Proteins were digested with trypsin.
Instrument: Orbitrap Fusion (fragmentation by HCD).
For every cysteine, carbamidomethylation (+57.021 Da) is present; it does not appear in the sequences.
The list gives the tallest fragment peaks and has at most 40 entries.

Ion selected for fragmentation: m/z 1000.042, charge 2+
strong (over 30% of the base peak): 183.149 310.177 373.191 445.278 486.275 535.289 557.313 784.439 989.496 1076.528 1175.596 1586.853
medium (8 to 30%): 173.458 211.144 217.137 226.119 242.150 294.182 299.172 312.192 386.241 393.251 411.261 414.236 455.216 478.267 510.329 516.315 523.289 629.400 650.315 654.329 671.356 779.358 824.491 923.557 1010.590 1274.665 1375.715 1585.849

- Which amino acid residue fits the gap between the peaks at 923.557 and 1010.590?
  The interval measures 87.033 and matches serine (S), residue mass 87.032.

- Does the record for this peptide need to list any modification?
  No modification to report.

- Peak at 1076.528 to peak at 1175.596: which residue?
  Here the gap is 99.068, a match for valine (V) with its residue mass of 99.068.

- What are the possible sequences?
  KVGEPLTVVSPIEDGPAYK, probability 0.99

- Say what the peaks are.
    535.289 y5
  1076.528 y10
  989.496 y9
  1175.596 y11
  1586.853 y15+i
  310.177 y2
  478.267 y4
  1585.849 y15
  414.236 b4
  294.182 int(PLT-H2O)
  650.315 y6
  386.241 a4
  312.192 int(PLT)
  1375.715 y13
  211.144 b2-NH3
  923.557 b9
  779.358 y7
  411.261 int(PLTV)
  824.491 b8
  1274.665 y12
  1010.590 b10
  226.119 int(GPA)
  510.329 int(PLTVV)
  455.216 int(PIED)

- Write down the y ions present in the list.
  y2, y4, y5, y6, y7, y9, y10, y11, y12, y13 and y15.

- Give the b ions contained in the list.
  b4, b8, b9 and b10.

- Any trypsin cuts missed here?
  1 altogether: after K1.

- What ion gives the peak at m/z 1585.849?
  m/z 1585.849, ion y15, the last 15 residues (PLTVVSPIEDGPAYK), charge 1+.